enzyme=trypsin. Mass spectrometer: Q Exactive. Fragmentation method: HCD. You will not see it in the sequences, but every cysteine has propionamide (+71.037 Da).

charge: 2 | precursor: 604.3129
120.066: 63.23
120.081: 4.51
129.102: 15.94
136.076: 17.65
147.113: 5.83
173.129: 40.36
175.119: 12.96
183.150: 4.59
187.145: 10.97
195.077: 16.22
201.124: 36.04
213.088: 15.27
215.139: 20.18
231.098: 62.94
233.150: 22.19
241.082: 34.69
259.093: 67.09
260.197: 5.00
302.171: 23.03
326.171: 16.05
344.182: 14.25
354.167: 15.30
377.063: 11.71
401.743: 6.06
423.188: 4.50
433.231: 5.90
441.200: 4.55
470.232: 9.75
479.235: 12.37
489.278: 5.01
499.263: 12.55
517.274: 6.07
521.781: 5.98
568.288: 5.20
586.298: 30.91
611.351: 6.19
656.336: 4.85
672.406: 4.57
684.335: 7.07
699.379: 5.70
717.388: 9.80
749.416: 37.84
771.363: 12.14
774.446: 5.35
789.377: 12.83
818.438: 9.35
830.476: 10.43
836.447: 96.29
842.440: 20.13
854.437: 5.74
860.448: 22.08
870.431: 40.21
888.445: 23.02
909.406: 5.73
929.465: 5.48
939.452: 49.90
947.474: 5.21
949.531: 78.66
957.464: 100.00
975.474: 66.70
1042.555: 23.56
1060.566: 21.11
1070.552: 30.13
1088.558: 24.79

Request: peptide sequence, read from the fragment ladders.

The precursor has m/z 604.3129 and charge 2+, which gives a neutral mass of 1206.611 Da.

y fragments, read from the C-terminus, starting with one water and one proton (19.018):
y1 120.066: +101.048 = T
y2 233.150: +113.084 = L/I
y 749.416: +516.266 = an open gap
y 836.447: +87.031 = S
y 949.531: +113.084 = L/I
Gap from the last y ion to MH+: 258.09 = maybe E + E

b ions: N-terminus first, starting mass one proton (1.007):
b2 259.093: +258.086 = maybe E + E
b 789.377: +530.284 = an open gap
b 888.445: +99.068 = V
b 975.474: +87.029 = S
b 1088.558: +113.084 = L/I
From the final b ion to the whole peptide (MH+ minus water): 101.05 = T

Across the two ladders, b 789.377 to the complement of y 749.416: 330.17 = maybe C(+71.04) + R; order not shown

Sequence with mass gaps: [258.086 Da]LS[330.17 Da]VSLT. L is written for L/I.

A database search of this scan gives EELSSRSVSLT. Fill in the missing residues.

EE weighs 258.085, for the gap of 258.086.
SRS weighs 330.165, for the gap of 330.17.
Total: 1206.609 Da calculated, 1206.611 Da from the precursor.

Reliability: 99%
Ion assignments: y1 120.066; y2 233.150; y7 749.416; y8 836.447; y9 949.531; b2 259.093; b7 789.377; b8 888.445; b9 975.474; b10 1088.558; y2-H2O 215.139; y3-H2O 302.171; y8-H2O 818.438; y10-H2O 1060.566; b2-H2O 241.082; b3-H2O 354.167; b4-H2O 441.200; b6-H2O 684.335; b7-H2O 771.363; b8-H2O 870.431; b9-H2O 957.464; b9-H2O²⁺ 479.235; b10-H2O 1070.552; a2 231.098; a3 344.182; a8 860.448; a9 947.474; internal LS-CO 173.129; internal LS 201.124